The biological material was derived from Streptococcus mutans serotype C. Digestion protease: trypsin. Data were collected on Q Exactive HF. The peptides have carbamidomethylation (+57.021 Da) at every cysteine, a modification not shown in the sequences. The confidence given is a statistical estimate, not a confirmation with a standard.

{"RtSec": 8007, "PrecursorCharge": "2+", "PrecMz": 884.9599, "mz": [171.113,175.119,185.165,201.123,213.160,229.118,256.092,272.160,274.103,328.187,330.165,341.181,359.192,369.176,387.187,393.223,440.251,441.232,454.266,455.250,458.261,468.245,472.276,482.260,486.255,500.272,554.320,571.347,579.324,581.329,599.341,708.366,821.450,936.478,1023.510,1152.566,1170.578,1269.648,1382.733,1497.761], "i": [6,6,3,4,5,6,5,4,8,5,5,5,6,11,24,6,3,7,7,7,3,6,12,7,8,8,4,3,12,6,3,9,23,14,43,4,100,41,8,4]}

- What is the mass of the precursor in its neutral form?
  1767.905 Da, found by subtracting 1.00728 from the m/z and multiplying the difference by 2.

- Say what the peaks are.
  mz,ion
171.113,b2
175.119,y1
185.165,int LV-CO
201.123,int DL-CO
213.160,int LV
229.118,int DL
256.092,int GTD-H2O
272.160,b3
274.103,int GTD
328.187,int DLV
330.165,int TDL
359.192,a4
369.176,b4-H2O
387.187,b4
393.223,y3
472.276,a5
482.260,b5-H2O
500.272,b5
571.347,a6
579.324,y5
581.329,b6-H2O
599.341,b6
708.366,y6
821.450,y7
936.478,y8
1023.510,y9
1152.566,y10-H2O
1170.578,y10
1269.648,y11
1382.733,y12
1497.761,y13

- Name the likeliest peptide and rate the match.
  LGTDLVFSDIESVFAR, confident, 99%